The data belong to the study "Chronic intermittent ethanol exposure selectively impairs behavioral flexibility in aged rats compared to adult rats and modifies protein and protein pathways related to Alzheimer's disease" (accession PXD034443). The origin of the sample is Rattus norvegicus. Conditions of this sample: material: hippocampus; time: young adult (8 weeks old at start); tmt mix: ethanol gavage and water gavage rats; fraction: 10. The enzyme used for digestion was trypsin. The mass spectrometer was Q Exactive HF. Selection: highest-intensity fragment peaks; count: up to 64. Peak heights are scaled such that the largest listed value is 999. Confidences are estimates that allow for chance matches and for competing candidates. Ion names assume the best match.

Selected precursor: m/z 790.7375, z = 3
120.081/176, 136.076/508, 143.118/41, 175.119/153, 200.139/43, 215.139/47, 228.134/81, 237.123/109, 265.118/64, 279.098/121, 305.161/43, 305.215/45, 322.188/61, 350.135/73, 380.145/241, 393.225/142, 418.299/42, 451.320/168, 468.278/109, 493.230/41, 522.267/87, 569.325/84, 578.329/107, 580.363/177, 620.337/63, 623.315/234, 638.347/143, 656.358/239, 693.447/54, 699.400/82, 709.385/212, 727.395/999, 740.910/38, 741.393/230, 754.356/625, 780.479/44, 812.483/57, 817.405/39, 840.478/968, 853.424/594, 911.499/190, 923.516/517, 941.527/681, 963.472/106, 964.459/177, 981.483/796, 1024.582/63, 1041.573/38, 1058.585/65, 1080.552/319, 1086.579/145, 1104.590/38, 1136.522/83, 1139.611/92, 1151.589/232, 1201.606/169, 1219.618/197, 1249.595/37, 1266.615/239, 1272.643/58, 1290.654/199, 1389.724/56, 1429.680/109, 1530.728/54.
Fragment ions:
ion	m/z
y1	175.119
y2	322.188
y3	393.225
y4	522.267
y5	623.315
y6	754.356
y7	853.424
y8	981.483
y9	1080.552
y10	1151.589
y11	1266.615
y12	1429.680
y13	1530.728
b1	468.278
b2	569.325
b3	656.358
b4	727.395
b5	840.478
b6	941.527
b7	1104.590
b8	1219.618
b9	1290.654
b10	1389.724
y2-NH3	305.161
y8-H2O	963.472
y8-NH3	964.459
y11-NH3	1249.595
b3-H2O	638.347
b4-H2O	709.385
b6-H2O	923.516
b7-H2O	1086.579
b8-H2O	1201.606
b9-H2O	1272.643
a4	699.400
a5	812.483
internal-VQ-CO	200.139
internal-LT	215.139
internal-VQ	228.134
internal-TY-CO	237.123
internal-TY	265.118
internal-YD	279.098
internal-YDA	350.135
internal-TYD	380.145
internal-LTYD	493.230
immonium F	120.081
immonium Y	136.076
intact tag	305.215
Possible peptides:
- [TMTpro]-YTSALTYDAVQVMTEAFR (99%)
Molecular formula: C100[13C]7H165N23[15N]2O33S
Theoretical neutral mass: 2369.1898 Da
Precursor mass error: +0.4 ppm
Bonds covered: 17 of 17
Source protein: Glutamate receptor 2 (Gria2, P19491)
Taxon: Rattus norvegicus
Likely interfering peptide: [TMTpro]-LC[Carbamidomethyl]YVALDFEQEMATAASSSSLEK[TMTpro] [z=4] - y1 451.320, b2 578.329, y2 580.363, y3 693.447, b3 741.393, y4 780.479, b5 911.499, b6 1024.582, y7 1041.573, b7 1139.611